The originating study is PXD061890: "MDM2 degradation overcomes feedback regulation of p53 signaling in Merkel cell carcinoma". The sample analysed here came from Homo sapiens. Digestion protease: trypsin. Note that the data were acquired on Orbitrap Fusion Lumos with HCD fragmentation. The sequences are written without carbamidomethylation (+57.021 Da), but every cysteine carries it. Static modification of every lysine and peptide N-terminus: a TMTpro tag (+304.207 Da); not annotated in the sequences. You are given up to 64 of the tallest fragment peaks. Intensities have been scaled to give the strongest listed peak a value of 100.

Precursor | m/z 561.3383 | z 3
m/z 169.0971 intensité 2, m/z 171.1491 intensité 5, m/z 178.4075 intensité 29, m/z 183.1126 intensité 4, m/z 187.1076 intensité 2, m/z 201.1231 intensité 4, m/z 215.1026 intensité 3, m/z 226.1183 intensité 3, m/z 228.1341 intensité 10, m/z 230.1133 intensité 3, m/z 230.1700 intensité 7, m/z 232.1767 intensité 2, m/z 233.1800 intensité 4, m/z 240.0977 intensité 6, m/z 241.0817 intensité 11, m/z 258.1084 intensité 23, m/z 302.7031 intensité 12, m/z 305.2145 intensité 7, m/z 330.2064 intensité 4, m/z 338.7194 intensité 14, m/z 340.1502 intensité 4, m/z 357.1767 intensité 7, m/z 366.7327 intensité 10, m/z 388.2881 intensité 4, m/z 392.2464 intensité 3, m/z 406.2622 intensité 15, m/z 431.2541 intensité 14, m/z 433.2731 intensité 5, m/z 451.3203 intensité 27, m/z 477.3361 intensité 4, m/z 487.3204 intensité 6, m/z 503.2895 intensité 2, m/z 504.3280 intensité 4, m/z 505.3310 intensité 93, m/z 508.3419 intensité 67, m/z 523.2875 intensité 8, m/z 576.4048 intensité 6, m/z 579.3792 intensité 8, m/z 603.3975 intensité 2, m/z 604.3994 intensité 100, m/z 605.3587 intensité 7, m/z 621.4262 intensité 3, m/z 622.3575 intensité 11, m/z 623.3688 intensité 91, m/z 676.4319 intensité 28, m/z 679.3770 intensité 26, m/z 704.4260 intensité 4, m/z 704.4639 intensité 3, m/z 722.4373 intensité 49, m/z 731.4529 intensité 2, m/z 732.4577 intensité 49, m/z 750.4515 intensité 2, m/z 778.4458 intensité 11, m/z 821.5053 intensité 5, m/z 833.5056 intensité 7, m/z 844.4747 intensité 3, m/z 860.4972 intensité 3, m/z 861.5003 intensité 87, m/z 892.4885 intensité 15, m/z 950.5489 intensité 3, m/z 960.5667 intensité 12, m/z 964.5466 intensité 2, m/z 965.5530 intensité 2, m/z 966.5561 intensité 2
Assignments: 187.1076 internal-VD-CO, 215.1026 internal-VD, 228.1341 internal-VQ, 230.1133 internal-QE-CO, 240.0977 internal-QE-H2O, 258.1084 internal-QE, 305.2145 tag ion, 357.1767 internal-VQE, 406.2622 b1, 451.3203 y1, 477.3361 a2, 487.3204 b2-H2O, 505.3310 b2, 508.3419 y2, 576.4048 a3, 604.3994 b3, 605.3587 y3-H2O, 623.3688 y3, 704.4260 y4-H2O, 704.4639 a4, 722.4373 y4, 732.4577 b4, 821.5053 y5, 833.5056 a5, 844.4747 b5-NH3, 861.5003 b5, 950.5489 y6, 960.5667 b6
Interpretation: TVVQEVVDGK [0.99]
Modified residues: only the fixed ones; Precursor mass error: +1.4 ppm; Intensity explained: 72%; Cleavages seen: 9 of 9; Protein match: Keratin, type I cytoskeletal 20 (KRT20, P35900); Taxon: Homo sapiens; Neutral mass: 1680.993 Da